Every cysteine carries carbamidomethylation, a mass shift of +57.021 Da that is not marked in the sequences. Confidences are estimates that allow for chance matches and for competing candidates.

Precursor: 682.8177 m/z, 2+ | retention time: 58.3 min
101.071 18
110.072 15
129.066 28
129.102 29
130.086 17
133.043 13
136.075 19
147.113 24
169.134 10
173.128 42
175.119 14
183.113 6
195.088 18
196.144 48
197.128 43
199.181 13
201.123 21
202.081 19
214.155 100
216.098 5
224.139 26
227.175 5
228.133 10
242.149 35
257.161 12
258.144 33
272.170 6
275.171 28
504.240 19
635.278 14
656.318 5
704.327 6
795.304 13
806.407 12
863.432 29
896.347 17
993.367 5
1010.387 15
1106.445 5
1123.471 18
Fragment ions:
y1 +K: 147.11
y2 +Q: 275.17
y4 +ND: 504.24
y5 +M: 635.28
y6 +C: 795.30
y7 +T: 896.35
y8 +N: 1010.39
y9 +I: 1123.47
b2 +QI: 242.15
y1-H2O: 129.10
y1-NH3: 130.09
y2-H2O: 257.16
y2-NH3: 258.14
y8-NH3: 993.37
y9-NH3: 1106.45
b2-H2O: 224.14
a1: 101.07
a2: 214.16
internal II-CO: 199.18
internal NT: 216.10
internal II: 227.18
internal IN: 228.13
imm(C(cam)): 133.04
Peptide: QIINTCMNDQK - 99%
PTMs: only the fixed ones
Monoisotopic mass: 1363.6224 Da
Explained intensity: 58%
Backbone bonds with an ion: 8 of 10
Residues whose order the peaks leave open: Q1-I2, N8-D9

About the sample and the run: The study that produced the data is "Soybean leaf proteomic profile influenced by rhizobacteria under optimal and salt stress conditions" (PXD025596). Sample source (organism): Glycine max. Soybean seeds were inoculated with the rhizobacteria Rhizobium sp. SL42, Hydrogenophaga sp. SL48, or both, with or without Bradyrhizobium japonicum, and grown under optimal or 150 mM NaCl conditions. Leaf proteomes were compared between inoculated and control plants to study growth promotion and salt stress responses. Conditions of this sample: material: leaf; setting: growth chamber, vermiculite; time: 28 days after planting. Enzymatic digestion was performed using trypsin. Spectrometer: Q Exactive HF.